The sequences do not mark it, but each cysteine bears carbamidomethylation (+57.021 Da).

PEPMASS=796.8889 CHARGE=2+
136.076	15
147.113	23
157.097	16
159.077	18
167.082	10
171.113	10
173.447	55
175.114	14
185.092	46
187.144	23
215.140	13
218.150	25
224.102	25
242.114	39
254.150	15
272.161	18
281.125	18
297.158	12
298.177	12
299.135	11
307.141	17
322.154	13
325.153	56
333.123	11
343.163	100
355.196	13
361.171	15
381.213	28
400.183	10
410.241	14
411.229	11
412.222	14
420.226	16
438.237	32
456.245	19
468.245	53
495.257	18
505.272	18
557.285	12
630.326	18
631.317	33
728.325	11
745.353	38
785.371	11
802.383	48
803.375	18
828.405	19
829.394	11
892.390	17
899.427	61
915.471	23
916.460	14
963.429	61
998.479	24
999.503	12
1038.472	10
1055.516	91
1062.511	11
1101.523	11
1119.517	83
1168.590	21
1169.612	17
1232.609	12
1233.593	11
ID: GTTTLGVAM(ox)NYSYAK
Probability correct: 99%
Precursor mass error: +5.0 ppm | Matched intensity: 51% | Taxon: Fusobacterium nucleatum | Neutral mass: 1591.763 Da | Residues the ladder does not order: G1-T2
Marked peaks: 147.113 = y_1, 218.150 = y_2, 381.213 = y_3, 468.245 = y_4, 631.317 = y_5, 745.353 = y_6, 892.390 = y_7, 963.429 = y_8, 1062.511 = y_9, 1119.517 = y_10, 1232.609 = y_11, 159.077 = b_2, 361.171 = b_4, 728.325 = y_6-NH3, 899.427 = y_8-CH4SO, 1055.516 = y_10-CH4SO, 1101.523 = y_10-H2O, 242.114 = b_3-H2O, 343.163 = b_4-H2O, 456.245 = b_5-H2O, 254.150 = int. TLG-H2O, 272.161 = int. TLG, 333.123 = int. AM(ox)N, 136.076 = immonium Y

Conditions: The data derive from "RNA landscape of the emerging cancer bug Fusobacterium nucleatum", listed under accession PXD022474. The specimen is from Fusobacterium nucleatum subsp. nucleatum ATCC 23726. The sample: strain: ATCC 23726. Peptides were produced with trypsin as the protease. MS/MS on Orbitrap Fusion, fragmentation by HCD.